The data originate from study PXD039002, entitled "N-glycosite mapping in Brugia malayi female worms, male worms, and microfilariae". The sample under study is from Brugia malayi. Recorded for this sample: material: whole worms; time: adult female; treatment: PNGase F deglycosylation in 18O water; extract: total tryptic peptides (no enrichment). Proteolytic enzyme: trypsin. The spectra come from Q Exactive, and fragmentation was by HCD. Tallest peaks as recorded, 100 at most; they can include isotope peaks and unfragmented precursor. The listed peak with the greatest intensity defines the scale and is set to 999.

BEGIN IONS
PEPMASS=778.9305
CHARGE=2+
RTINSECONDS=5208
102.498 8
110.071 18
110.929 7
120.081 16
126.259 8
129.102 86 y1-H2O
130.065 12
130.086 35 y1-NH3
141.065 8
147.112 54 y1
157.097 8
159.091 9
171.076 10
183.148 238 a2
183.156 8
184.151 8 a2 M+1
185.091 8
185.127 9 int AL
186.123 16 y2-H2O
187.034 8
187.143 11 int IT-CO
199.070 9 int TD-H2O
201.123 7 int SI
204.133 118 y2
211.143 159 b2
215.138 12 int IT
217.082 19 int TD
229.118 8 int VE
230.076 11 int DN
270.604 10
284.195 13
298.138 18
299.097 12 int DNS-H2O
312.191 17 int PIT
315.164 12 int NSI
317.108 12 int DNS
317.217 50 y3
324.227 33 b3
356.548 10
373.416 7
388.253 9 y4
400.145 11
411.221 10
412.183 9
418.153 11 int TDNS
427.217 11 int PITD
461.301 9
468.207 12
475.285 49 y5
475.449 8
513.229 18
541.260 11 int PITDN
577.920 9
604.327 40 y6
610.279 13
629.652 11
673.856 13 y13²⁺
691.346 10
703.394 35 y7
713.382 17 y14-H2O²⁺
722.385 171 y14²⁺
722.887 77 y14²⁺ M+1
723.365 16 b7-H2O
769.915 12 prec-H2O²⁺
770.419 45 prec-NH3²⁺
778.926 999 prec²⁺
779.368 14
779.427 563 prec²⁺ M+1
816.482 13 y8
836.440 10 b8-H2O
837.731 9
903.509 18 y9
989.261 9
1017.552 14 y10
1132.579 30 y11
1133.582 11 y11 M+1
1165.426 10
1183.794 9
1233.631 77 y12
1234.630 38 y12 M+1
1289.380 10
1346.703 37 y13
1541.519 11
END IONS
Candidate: IPITDNSIVESALGK 0.99
Mods: none
Molecular formula: C68H117N17O24
Mass error: +0.5 ppm
Matched intensity: 90%
Bond coverage: 14 of 14
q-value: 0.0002
Protein's organism: Brugia malayi
Measured neutral mass: 1555.846 Da
Residues whose order the peaks leave open: none